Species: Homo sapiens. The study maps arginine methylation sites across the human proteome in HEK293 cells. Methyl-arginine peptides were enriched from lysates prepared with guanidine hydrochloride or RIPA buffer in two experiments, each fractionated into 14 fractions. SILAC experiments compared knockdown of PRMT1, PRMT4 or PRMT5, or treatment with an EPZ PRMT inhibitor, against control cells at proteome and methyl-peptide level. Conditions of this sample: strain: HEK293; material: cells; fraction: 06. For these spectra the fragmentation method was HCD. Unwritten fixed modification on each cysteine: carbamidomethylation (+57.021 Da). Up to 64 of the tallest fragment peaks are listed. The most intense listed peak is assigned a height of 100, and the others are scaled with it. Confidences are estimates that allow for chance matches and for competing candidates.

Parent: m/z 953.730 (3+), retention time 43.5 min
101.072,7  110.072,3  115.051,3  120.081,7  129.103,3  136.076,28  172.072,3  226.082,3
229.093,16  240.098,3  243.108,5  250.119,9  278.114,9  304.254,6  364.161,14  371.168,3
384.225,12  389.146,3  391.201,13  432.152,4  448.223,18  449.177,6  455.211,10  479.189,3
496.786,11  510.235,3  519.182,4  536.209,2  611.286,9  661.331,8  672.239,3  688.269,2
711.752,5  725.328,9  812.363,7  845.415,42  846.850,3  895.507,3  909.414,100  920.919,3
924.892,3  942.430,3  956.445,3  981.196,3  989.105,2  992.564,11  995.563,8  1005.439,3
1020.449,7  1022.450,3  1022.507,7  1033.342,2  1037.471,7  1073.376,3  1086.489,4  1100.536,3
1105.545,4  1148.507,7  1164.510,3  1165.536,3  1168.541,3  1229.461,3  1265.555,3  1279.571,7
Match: GGNYGSGNYNDFGNYNQQPSNYGPM[+15.9949]K
Match confidence: firm
Modifications: oxidation on M25 | Explained intensity: 74% | From protein: Heterogeneous nuclear ribonucleoproteins A2/B1 (HNRNPA2B1, P22626) | Taxon: Homo sapiens | Precursor neutral mass: 2858.168 Da | Order not shown by the fragments: Y4-G5, G7-Y15, P24-K26
Marked peaks:
m/z 909.414: y8
m/z 845.415: y8-CH4SO
m/z 136.076: Y immonium
m/z 448.223: y4
m/z 229.093: b3
m/z 391.201: y3
m/z 384.225: y4-CH4SO
m/z 455.211: y8^2
m/z 278.114: internal NY
m/z 250.119: internal NY-CO
m/z 725.328: y6
m/z 611.286: y5
m/z 661.331: y6-CH4SO
m/z 1037.471: y9
m/z 1020.449: y9-NH3
m/z 120.081: F immonium
m/z 1148.507: y10-NH3
m/z 101.072: Q immonium
m/z 1279.571: y11
m/z 812.363: y7
m/z 449.177: b5
m/z 243.108: internal NQ
m/z 519.182: b6-NH3
m/z 432.152: b5-NH3
m/z 1229.461: b12-NH3
m/z 371.168: internal NQQ
m/z 115.051: b2
m/z 129.103: y1-H2O
m/z 172.072: internal GN
m/z 510.235: y9-H2O^2
m/z 1165.536: y10
m/z 536.209: b6